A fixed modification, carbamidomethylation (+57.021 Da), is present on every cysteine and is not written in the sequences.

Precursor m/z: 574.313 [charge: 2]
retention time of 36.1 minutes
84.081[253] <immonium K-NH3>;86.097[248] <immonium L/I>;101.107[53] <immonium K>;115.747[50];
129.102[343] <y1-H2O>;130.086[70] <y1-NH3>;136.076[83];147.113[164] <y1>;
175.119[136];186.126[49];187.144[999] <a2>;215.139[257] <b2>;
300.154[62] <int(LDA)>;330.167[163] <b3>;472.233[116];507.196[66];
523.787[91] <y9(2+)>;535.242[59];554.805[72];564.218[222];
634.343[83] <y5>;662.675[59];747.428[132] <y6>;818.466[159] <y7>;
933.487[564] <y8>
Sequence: TLDALEETKK 99%
Modifications: none
Formula: C49H86N12O19
Intensity explained: 80%

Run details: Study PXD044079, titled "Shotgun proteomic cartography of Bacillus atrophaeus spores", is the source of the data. The biological material was derived from Bacillus atrophaeus ATCC 9372. The sample: strain: ATCC 9372; material: spores; extract: SDS-PAGE single band, trypsin digest. Digestion was done with trypsin. Instrument: Q Exactive HF.